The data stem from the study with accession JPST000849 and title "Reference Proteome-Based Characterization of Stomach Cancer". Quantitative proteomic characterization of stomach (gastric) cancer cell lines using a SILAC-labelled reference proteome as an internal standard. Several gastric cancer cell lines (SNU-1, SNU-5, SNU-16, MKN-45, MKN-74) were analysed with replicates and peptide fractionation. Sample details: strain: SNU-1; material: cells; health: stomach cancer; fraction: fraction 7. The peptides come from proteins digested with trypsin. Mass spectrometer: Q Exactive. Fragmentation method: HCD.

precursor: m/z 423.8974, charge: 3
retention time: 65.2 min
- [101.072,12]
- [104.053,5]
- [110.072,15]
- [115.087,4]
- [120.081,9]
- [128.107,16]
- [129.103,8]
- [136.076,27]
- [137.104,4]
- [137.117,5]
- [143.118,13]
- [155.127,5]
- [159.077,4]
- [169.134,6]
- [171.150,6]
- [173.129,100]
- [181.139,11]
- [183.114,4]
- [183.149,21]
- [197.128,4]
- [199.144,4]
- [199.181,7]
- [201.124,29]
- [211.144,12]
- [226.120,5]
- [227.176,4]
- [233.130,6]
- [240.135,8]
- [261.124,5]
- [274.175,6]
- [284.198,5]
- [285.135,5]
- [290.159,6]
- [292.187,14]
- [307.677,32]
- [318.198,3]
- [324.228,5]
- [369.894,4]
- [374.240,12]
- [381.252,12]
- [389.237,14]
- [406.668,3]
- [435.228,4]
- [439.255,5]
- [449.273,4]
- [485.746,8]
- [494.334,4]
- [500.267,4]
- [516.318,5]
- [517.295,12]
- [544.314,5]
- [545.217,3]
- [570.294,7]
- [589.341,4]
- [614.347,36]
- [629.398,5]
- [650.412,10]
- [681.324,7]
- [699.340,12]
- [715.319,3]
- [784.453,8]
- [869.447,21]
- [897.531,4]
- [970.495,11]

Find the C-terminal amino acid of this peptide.
Lysine (K).

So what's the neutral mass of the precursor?
Neutral mass = 3 × (m/z − 1.00728) = 1268.670 Da.

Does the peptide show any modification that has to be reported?
Yes - a heavy SILAC label on K11.

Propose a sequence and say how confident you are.
- TVVTGIEMFHK(+8) 0.99

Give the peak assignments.
173.129 is a2 | 201.124 is b2 | 869.447 is y7 | 110.072 is imm. H | 292.187 is y2 | 699.340 is y5 | 970.495 is y8 | 120.081 is imm. F | 485.746 is y8++ | 570.294 is y4 | 681.324 is y5-H2O | 274.175 is y2-H2O | 155.127 is y1 | 137.117 is y1-H2O | 104.053 is imm. M | 439.255 is y3 | 435.228 is y7++ | 183.114 is b2-H2O | 545.217 is EMFH internal